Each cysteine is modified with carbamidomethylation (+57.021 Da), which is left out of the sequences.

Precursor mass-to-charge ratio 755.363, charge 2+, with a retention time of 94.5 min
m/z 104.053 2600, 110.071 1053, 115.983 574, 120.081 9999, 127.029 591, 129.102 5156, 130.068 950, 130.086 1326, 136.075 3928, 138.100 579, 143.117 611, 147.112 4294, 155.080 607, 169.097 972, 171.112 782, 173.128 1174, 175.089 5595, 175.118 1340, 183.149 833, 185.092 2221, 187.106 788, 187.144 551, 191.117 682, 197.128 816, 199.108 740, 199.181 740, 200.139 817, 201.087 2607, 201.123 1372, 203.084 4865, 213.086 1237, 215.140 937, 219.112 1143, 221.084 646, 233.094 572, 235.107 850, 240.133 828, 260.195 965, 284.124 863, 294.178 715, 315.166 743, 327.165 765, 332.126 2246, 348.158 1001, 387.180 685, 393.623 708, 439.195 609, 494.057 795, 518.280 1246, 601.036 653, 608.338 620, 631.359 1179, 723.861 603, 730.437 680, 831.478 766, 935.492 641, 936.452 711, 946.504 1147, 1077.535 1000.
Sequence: MAETMDTVIEEIK - high, 99%
Modified residues: none
Formula: C63H108N14O24S2
Matched intensity: 39%
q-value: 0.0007
Matched peaks: 147.11 y1; 260.20 y2; 518.28 y4; 631.36 y5; 730.44 y6; 831.48 y7; 946.50 y8; 1077.54 y9; 203.08 b2; 332.13 b3; 129.10 y1-18; 130.09 y1-17; 175.09 a2; 104.05 imm(M)

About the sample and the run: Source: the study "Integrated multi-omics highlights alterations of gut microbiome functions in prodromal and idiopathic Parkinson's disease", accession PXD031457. Experimental condition: organism: human gut metagenome; material: feces. The protease used was trypsin. The spectra were recorded on Q Exactive HF.